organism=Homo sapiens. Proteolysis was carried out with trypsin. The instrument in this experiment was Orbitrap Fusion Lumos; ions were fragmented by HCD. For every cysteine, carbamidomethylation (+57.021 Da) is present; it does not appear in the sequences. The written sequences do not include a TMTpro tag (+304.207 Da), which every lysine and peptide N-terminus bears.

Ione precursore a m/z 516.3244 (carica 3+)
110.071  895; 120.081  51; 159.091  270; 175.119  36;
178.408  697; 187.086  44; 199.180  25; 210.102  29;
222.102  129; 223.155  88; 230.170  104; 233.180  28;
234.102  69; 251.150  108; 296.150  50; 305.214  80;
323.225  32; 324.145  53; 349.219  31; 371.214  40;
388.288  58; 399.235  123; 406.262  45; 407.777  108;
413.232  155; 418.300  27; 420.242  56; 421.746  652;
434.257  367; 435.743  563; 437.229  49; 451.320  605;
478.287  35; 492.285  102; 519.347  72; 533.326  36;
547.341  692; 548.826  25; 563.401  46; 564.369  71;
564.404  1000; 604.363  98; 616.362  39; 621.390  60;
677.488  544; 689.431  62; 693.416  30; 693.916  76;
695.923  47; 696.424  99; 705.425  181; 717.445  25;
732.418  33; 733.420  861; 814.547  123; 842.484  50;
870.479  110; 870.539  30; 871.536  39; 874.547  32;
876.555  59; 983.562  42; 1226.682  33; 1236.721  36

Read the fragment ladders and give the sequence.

The precursor has m/z 516.3244 and charge 3+, which gives a neutral mass of 1545.951 Da.

For the y series, read from the C-terminus and start from water plus a proton (19.018):
y1 451.320: +432.302 = K(+304.21)
y2 564.404: +113.084 = L/I
y3 677.488: +113.084 = L/I
y4 814.547: +137.059 = H
Whole peptide (MH+) minus the last y ion: 732.41 = an unassigned stretch

From a start of one proton (1.007), the b ions read from the N-terminal end:
b1 434.257: +433.250 = E with the terminal +304.21
b2 547.341: +113.084 = L/I
b3 733.420: +186.079 = W
b4 870.479: +137.059 = H
b5 983.562: +113.083 = L/I
Between the last b ion and the whole peptide (MH+ - H2O): 545.39 = possibly K(+304.21) + L/I

The peptide matched here is EIWHLLK; its mass is calculated as 1545.953 Da. The steps do not tell L from I, so the letters chosen there are not shown by the ladders.

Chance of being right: 0.99
Fragment annotation:
Imm-H: 110.071
Imm-W: 159.091
HL-CO internal: 223.155
HL internal: 251.150
WH-CO internal: 296.150
tag ion: 305.214
WH internal: 324.145
a1: 406.262
y4 2+: 407.777
b1: 434.257
b4 2+: 435.743
IWH internal: 437.229
y1: 451.320
b5 2+: 492.285
a2: 519.347
b2: 547.341
b6 2+: 548.826
y2: 564.404
y3: 677.488
a3: 705.425
b3: 733.420
y4: 814.547
a4: 842.484
b4: 870.479
b5: 983.562